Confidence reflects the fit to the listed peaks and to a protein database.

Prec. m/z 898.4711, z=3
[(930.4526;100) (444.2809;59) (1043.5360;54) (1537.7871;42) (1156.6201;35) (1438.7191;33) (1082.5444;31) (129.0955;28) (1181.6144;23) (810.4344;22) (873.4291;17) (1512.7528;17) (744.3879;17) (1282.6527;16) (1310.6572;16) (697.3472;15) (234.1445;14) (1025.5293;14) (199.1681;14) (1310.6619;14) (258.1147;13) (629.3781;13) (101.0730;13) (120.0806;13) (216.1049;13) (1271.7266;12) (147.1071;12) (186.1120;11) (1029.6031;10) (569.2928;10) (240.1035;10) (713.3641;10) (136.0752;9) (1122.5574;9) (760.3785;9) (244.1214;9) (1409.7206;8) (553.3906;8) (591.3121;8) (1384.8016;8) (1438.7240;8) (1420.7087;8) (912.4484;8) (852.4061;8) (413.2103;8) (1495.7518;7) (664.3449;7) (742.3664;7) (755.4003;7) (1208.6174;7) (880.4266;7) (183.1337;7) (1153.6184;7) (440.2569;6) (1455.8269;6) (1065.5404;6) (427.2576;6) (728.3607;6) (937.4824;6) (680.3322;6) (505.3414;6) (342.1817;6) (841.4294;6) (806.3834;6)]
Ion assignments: 234.1445 is y2 +SK | 444.2809 is y4 +PL | 744.3879 is y7 +DGQ | 873.4291 is y8 +E | 930.4526 is y9 +G | 1043.5360 is y10 +L | 1156.6201 is y11 +I | 569.2928 is b5 | 697.3472 is b6 +Q | 810.4344 is b7 +I | 1025.5293 is b9 +SQ | 1082.5444 is b10 +G | 1181.6144 is b11 +V | 591.3121 is b11^2 | 1310.6572 is b12 +E | 1438.7191 is b13 +Q | 1537.7871 is b14 +V | 427.2576 is y4-NH3 | 912.4484 is y9-H2O | 1495.7518 is y14-NH3 | 1420.7087 is b13-H2O | 1153.6184 is a11
Candidate sequences:
* KDPVEQISQGVEQVILGEDGQPLSK (secure)
Modifications: none
Formula: C116H193N31O42
Monoisotopic mass: 2692.3919 Da
Share of listed intensity explained: 57%
Bonds covered: 15 of 24
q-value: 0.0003
Neutral mass: 2692.391 Da
Order not shown by the fragments: K1-E5, S8-Q9, D19-Q21, P22-L23, S24-K25

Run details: The protein sample was treated with trypsin for digestion.